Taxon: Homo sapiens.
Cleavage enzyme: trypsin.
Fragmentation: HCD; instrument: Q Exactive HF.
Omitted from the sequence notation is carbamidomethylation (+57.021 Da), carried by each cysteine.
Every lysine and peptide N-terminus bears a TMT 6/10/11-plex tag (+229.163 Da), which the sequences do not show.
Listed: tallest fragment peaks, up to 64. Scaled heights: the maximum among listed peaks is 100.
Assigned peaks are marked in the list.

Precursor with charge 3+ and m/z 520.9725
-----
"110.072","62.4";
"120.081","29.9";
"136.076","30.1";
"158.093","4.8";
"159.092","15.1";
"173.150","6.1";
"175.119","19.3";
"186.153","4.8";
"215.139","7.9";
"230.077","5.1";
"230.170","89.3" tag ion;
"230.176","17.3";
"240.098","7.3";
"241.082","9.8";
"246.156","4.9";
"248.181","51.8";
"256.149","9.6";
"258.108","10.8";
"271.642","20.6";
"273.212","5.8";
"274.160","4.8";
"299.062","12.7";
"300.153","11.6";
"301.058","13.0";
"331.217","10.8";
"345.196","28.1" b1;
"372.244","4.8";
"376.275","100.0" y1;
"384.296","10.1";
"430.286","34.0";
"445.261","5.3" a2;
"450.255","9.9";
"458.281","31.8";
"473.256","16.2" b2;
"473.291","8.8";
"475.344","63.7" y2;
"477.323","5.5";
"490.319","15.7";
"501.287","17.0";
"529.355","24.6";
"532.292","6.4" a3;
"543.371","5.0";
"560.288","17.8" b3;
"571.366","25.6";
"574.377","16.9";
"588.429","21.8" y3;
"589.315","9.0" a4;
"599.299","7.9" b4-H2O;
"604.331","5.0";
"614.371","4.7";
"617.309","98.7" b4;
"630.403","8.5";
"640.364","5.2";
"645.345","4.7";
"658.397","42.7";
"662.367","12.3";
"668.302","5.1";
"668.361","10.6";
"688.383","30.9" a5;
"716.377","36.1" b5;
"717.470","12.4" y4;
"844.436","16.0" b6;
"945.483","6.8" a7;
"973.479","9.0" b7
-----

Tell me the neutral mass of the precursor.
1559.896 Da, which is the difference m/z − 1.00728 multiplied by 3.

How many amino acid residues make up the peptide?
Peptide length = 10 residues.

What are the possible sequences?
DQSGVQELVK
How sure: 99%

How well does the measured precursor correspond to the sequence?
With a calculated m/z of 520.9714, the error comes to +2.0 ppm.

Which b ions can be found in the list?
b1, b2, b3, b4, b5, b6 and b7.

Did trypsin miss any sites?
It has none.

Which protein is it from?
Armadillo repeat-containing protein 6 (ARMC6, Q6NXE6), residues 336 to 345.